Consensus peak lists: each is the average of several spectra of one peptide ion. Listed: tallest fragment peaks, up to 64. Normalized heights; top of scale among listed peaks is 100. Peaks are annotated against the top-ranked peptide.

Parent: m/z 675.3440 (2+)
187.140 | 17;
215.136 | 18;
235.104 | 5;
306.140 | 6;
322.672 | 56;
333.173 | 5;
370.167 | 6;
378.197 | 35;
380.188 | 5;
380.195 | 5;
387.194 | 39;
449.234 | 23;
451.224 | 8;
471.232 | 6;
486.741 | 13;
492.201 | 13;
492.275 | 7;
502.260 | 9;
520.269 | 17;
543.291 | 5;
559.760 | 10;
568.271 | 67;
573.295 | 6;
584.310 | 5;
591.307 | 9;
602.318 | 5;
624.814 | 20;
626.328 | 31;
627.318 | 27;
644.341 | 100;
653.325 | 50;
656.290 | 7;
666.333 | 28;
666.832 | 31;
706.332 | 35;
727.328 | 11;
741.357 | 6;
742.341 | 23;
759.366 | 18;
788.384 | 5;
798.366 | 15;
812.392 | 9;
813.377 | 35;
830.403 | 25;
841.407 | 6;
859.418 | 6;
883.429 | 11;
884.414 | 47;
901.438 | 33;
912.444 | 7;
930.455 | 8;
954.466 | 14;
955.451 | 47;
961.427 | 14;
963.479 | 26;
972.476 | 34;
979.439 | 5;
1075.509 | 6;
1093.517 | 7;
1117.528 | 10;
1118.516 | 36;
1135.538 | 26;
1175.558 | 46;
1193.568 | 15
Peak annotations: a2 = 187.140; b2 = 215.136; internal YA = 235.104; internal YAA = 306.140; y3-17 = 370.167; b3 = 378.197; y6^2+ = 380.188; y3 = 387.194; b4 = 449.234; y8^2+ = 451.224; y9^2+ = 486.741; a5 = 492.275; b5-18 = 502.260; b5 = 520.269; y4 = 543.291; y10-17^2+ = 559.760; y10^2+ = 568.271; b6-18 = 573.295; b6 = 591.307; y11^2+ = 624.814; y5-18 = 626.328; y5-17 = 627.318; y5 = 644.341; prec-18^2+ = 666.333; prec-18^2+ 13C = 666.832; b7 = 706.332; y6-18 = 741.357; y6-17 = 742.341; y6 = 759.366; y7-18 = 812.392; y7-17 = 813.377; y7 = 830.403; y8-18 = 883.429; y8-17 = 884.414; y8 = 901.438; y9-18 = 954.466; y9-17 = 955.451; b9 = 963.479; y9 = 972.476; y10-18 = 1117.528; y10-17 = 1118.516; y10 = 1135.538; b11 = 1175.558
ID: TLYAAADTRPDR (confident)
Matched intensity: 80%; Bonds covered: 10 of 11

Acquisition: The material is from Zea mays. Frag. method: CID.